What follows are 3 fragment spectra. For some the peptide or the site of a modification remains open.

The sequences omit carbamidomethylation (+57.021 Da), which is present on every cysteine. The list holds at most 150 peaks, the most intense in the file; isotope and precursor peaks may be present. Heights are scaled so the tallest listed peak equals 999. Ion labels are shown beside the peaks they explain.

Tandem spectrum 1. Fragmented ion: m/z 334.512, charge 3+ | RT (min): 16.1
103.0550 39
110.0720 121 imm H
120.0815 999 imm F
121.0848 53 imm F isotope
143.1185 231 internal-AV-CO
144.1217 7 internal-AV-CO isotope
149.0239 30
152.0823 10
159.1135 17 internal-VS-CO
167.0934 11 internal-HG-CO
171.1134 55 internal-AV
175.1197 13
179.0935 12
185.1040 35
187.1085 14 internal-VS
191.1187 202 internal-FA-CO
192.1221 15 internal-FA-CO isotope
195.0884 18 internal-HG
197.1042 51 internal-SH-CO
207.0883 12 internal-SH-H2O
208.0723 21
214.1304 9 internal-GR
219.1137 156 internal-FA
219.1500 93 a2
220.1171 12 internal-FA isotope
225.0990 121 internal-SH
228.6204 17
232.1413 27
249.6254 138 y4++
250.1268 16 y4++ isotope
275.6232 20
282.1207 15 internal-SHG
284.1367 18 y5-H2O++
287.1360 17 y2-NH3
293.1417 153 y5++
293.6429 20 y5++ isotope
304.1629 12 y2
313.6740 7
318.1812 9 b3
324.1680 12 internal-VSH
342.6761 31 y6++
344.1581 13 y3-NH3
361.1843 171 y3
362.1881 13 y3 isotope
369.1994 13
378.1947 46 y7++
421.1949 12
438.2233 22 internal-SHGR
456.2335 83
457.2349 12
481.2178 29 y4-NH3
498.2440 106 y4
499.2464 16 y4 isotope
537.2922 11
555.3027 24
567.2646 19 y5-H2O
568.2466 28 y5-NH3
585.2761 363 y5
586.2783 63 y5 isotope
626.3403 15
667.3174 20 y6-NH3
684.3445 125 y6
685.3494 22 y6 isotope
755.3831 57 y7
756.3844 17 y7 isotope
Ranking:
1) VFAVSHGRE - 99%
Intensity explained: 90%
Backbone bonds with an ion: 6 of 8
Organism: Homo sapiens

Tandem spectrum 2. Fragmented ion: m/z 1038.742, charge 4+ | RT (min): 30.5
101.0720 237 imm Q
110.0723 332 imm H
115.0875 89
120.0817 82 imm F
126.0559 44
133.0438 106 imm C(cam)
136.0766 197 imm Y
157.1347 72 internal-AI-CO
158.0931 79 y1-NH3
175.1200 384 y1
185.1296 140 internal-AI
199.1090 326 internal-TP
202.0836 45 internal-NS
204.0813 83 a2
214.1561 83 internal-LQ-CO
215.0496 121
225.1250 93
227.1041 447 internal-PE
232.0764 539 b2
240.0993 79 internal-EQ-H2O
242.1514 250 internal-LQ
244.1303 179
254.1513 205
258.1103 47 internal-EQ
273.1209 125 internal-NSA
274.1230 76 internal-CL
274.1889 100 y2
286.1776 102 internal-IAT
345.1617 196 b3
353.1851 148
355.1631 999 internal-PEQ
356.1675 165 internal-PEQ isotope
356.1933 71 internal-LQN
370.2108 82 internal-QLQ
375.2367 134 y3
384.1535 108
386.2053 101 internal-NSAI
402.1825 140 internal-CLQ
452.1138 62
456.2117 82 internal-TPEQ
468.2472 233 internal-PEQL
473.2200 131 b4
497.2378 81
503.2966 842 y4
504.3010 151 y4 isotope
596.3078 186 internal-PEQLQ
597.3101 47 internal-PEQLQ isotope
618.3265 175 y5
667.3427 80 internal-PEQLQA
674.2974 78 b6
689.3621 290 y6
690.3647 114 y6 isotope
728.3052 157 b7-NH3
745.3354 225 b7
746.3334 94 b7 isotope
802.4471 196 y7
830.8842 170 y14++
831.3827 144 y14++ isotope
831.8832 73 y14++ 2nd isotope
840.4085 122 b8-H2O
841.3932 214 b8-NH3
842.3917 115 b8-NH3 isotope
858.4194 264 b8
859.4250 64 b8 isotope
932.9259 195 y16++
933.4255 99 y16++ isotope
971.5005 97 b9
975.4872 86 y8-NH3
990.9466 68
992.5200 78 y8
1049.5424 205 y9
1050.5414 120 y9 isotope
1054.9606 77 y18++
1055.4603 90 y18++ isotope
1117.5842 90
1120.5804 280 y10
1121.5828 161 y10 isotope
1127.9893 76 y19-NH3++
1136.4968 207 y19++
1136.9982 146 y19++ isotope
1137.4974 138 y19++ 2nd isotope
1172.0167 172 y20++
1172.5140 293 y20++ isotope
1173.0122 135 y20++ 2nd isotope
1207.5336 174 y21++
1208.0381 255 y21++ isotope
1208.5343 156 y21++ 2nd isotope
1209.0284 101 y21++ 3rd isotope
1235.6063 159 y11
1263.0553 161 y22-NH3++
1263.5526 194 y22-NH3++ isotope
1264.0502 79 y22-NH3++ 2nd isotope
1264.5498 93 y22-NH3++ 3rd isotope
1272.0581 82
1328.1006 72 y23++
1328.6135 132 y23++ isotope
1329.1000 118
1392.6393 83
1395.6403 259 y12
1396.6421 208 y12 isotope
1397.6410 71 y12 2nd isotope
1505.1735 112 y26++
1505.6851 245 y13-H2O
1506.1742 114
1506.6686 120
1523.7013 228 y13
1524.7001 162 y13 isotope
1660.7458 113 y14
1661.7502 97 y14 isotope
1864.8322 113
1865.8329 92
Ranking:
1) ACLQNSAIIATPEQLQAAYEDGFHQCDAGW[Trp->Kynurenin]LADQTVR - 90%
Intensity explained: 89%
Backbone bonds with an ion: 28 of 36
Organism: Homo sapiens

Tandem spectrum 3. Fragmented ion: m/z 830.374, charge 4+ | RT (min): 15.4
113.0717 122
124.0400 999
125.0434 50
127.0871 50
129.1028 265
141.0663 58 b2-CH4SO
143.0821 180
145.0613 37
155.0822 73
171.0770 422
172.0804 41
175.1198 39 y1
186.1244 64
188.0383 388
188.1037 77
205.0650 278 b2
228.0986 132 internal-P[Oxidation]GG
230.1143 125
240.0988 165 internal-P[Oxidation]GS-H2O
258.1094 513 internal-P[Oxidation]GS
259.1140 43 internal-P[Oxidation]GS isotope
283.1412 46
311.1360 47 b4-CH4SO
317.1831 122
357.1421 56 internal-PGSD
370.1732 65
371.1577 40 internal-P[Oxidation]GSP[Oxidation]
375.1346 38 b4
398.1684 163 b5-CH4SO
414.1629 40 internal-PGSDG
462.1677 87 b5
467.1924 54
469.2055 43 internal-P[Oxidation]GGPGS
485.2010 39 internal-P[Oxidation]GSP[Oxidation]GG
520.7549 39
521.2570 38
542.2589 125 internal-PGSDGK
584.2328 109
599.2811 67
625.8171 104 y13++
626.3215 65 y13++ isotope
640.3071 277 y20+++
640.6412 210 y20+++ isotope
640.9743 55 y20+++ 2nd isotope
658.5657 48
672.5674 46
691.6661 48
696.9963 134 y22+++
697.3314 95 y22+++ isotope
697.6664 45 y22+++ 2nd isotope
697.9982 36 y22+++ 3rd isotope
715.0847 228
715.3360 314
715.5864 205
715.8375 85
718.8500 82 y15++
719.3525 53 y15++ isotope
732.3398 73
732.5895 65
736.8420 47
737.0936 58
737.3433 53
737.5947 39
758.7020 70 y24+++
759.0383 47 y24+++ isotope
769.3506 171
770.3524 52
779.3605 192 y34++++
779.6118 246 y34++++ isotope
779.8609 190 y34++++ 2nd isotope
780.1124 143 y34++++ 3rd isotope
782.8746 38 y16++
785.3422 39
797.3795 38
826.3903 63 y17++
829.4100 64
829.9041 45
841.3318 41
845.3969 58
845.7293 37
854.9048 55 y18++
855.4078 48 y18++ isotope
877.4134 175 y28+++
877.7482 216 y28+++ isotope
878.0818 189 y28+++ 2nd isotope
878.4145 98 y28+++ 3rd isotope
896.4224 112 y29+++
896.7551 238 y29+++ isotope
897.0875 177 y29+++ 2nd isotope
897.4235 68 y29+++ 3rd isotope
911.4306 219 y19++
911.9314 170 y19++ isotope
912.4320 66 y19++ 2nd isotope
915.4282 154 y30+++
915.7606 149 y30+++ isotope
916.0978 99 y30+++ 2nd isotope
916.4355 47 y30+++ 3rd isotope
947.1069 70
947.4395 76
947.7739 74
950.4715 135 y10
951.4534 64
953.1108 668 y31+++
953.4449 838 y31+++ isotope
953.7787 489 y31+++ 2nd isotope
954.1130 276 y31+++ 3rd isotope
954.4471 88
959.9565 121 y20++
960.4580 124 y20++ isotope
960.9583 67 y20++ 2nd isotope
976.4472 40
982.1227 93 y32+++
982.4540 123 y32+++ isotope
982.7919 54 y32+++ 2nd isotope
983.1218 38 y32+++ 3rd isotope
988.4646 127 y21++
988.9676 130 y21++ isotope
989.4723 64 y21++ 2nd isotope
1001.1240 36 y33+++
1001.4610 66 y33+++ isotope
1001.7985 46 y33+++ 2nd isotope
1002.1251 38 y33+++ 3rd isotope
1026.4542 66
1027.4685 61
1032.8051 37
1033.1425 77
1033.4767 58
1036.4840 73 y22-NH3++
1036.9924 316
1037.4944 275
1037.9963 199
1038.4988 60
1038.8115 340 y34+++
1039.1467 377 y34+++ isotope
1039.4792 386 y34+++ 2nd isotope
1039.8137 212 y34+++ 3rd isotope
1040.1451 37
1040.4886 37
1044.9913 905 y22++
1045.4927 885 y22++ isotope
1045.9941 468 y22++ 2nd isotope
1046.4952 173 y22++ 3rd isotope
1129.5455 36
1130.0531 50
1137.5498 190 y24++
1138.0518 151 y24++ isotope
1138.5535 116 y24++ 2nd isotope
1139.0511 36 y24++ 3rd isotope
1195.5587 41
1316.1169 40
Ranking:
1) GM[Oxidation]P[Oxidation]GSP[Oxidation]GGPGSDGKP[Oxidation]GPP[Oxidation]GSQGESGRP[Oxidation]GPP[Oxidation]GPSGPR - 60%

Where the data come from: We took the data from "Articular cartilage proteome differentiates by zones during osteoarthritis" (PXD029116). organism=Homo sapiens. Proteolysis: trypsin. The experiment used Q Exactive as its mass spectrometer.